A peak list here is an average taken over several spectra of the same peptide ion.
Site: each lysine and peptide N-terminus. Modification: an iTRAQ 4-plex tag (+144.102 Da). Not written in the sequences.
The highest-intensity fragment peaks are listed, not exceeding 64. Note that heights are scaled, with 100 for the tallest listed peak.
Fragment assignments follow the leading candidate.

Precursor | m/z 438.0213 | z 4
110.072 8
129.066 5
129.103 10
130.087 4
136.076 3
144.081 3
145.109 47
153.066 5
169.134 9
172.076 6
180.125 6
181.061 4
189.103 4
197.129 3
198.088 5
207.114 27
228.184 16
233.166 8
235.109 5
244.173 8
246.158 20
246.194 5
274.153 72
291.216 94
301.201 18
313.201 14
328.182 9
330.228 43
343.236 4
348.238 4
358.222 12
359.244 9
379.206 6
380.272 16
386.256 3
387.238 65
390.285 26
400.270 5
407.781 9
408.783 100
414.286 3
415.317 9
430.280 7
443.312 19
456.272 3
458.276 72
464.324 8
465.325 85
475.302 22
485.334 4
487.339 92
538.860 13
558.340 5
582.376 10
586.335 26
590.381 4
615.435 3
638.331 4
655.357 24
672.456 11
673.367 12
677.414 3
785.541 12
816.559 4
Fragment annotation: 408.783 -> y5^2, 291.216 -> y1, 487.339 -> y3, 465.325 -> y6^2, 274.153 -> b1, 458.276 -> b3, 387.238 -> b2, 145.109 -> tag ion, 330.228 -> internal GK, 207.114 -> internal SF-CO, 390.285 -> y2, 586.335 -> b4, 655.357 -> b5-H2O, 246.158 -> a1, 443.312 -> internal LGK, 380.272 -> y4^2, 538.860 -> y7^2, 673.367 -> b5, 582.376 -> y8^2, 359.244 -> a2, 169.134 -> internal PV-CO, 244.173 -> y3^2, 430.280 -> a3, 400.270 -> y5-NH3^2, 235.109 -> internal SF, 558.340 -> a4, 816.559 -> y5, 590.381 -> internal FLGK, 197.129 -> internal PV
What it could be: {"EIAQSFLGKPVK": 0.99}
Modified residues: only the fixed ones
Calculated monoisotopic mass: 1748.0562 Da
Intensity explained: 78%
Stretches of unproven order: none

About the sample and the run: The sample is from Plasmodium falciparum. Fragmentation was carried out by HCD.